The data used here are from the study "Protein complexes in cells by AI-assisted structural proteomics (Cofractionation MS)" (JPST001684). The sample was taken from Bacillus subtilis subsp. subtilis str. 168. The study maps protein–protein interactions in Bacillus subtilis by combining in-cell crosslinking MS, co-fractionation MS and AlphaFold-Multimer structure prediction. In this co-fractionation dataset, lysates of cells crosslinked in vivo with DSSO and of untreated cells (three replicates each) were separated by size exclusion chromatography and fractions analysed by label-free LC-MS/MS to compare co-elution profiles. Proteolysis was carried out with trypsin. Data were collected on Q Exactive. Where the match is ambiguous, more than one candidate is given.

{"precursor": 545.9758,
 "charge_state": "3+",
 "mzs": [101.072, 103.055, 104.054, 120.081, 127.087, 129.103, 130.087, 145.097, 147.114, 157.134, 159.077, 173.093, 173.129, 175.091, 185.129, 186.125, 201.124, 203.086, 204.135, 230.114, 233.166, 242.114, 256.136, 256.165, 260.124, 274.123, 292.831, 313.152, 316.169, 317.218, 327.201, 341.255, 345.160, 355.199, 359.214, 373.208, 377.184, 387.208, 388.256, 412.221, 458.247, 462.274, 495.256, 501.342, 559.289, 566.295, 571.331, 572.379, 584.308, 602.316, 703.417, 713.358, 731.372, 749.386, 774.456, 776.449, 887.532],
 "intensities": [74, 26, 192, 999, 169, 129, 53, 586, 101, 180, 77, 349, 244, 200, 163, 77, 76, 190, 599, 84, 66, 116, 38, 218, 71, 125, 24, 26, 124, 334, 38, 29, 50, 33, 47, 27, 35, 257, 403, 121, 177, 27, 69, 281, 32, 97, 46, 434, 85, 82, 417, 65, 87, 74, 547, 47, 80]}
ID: TASITGAFLAMAIAIGK
Confidence in the match: 0.99
Mods: none
Molecular formula: C74H126N18O21S
Calculated monoisotopic mass: 1634.9066 Da
Error: -0.6 ppm
Explained intensity: 86%
Cleavages seen: 13 of 16
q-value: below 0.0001
Taxon: Bacillus subtilis
Order not shown by the fragments: T1-A2, T5-A7
Identified fragments:
147.114 → y1
204.135 → y2
317.218 → y3
388.256 → y4
501.342 → y5
572.379 → y6
703.417 → y7
774.456 → y8
887.532 → y9
173.093 → b2
260.124 → b3
373.208 → b4
602.316 → b7
749.386 → b8
129.103 → y1-18
130.087 → y1-17
186.125 → y2-18
242.114 → b3-18
355.199 → b4-18
584.308 → b7-18
731.372 → b8-18
145.097 → a2
157.134 → LA-28 internal
159.077 → AS internal
173.129 → SI-28 internal
175.091 → AM-28 internal
185.129 → LA internal
201.124 → SI internal
203.086 → AM internal
230.114 → TGA internal
256.165 → AIA internal
274.123 → AMA internal
316.169 → LAM internal
377.184 → TGAF internal
387.208 → LAMA internal
104.054 → imm M
120.081 → imm F